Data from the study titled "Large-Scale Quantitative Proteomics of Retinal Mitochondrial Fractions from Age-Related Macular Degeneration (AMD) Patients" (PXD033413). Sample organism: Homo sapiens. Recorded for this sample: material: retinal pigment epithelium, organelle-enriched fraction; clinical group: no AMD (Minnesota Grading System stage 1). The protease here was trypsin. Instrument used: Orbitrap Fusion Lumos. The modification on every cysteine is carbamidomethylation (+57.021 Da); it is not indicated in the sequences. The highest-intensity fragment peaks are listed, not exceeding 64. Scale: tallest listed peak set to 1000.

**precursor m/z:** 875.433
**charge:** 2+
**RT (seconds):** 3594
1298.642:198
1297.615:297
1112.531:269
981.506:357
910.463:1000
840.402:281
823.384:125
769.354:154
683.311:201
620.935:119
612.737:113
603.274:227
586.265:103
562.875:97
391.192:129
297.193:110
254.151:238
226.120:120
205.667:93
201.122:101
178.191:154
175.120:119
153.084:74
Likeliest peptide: APGVQGQMAPPLPDSER
Estimated confidence: 99%
Molecular formula: C74H120N22O25S
Monoisotopic mass: 1748.8516 Da
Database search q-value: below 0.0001
Protein: Solute carrier family 38 member 10 (SLC38A10, Q9HBR0)
Protein positions: 531-547
Organism: Homo sapiens
Order not shown by the fragments: A1-G3, V4-Q5, G6-Q7, P10-L12, P13-D14, S15-E16
Assignments: {"y1": 175.12, "y3": 391.19, "y5": 603.27, "y8": 910.46, "y9": 981.51, "y10": 1112.53, "y12": 1297.62, "b3": 226.12, "b8": 769.35, "b9": 840.40, "b9-NH3": 823.38, "int. PGV": 254.15}